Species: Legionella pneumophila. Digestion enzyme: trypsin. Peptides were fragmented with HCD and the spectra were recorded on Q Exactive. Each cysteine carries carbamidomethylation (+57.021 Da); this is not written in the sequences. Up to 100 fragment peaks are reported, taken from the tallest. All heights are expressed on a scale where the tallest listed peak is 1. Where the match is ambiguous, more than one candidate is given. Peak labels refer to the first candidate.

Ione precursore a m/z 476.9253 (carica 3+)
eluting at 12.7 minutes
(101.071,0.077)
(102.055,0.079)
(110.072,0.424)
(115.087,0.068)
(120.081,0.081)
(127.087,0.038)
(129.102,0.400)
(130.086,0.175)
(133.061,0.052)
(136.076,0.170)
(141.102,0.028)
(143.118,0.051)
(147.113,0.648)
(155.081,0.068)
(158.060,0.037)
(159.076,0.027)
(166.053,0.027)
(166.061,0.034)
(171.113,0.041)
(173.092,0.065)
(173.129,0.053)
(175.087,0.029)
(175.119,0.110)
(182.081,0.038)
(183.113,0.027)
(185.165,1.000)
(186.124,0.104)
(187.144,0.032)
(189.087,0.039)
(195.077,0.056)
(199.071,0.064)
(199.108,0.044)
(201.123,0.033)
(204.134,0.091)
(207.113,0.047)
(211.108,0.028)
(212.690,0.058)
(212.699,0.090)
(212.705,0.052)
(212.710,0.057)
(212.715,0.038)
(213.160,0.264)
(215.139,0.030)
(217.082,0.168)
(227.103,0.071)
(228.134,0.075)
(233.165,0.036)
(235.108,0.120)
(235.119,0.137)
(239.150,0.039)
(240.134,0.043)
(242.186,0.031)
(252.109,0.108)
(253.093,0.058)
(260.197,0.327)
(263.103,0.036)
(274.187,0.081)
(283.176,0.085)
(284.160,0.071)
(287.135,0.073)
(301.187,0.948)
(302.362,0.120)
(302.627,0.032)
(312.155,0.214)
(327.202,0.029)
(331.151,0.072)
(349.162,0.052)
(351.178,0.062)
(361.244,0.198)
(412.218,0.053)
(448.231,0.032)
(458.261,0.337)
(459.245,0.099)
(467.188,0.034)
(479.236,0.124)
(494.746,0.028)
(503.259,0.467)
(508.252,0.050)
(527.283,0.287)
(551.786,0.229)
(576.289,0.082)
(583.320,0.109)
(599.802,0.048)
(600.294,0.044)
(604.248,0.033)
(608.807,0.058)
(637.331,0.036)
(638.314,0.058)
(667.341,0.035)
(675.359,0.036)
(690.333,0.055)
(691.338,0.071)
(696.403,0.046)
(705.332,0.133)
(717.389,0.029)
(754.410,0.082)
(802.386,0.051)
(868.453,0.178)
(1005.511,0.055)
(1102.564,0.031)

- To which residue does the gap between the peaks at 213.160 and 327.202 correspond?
  The observed gap, 114.042, agrees with the residue mass of asparagine (N), 114.043.

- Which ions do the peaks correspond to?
  - 101.07: immonium Q
- 110.07: immonium H
- 127.09: internal-PG-CO
- 129.10: y1-H2O
- 130.09: y1-NH3
- 147.11: y1
- 155.08: internal-PG
- 185.17: a2
- 186.12: y2-H2O
- 199.11: internal-PQ[+0.9840]-CO
- 204.13: y2
- 213.16: b2
- 227.10: internal-PQ[+0.9840]
- 228.13: internal-IN
- 235.12: internal-PH
- 252.11: internal-HN
- 283.18: y3-H2O
- 284.16: y3-NH3
- 301.19: y3
- 327.20: b3
- 349.16: internal-NPH
- 351.18: internal-HNV
- 412.22: y4-H2O
- 448.23: internal-PHNV
- 479.24: internal-HNVQ
- 494.75: y9-NH3++
- 503.26: y9++
- 527.28: y5
- 551.79: y10++
- 576.29: internal-PHNVQ
- 600.29: y11-NH3++
- 608.81: y11++
- 638.31: y6-NH3
- 675.36: b6
- 754.41: y7
- 868.45: y8
- 1005.51: y9
- 1102.56: y10

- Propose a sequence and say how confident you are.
  1. VINPHNVQPQ[+0.9840]PGK - 98%

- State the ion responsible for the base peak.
  Assignment for m/z 185.165: a2, i.e. the first 2 residues (VI), charge 1+, minus CO.

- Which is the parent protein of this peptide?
  1-acyl-sn-glycerol-3-phosphate acyltransferase (C3928_03415, A0A2S6F637), residues 75 to 87 (shared; other genes: 4).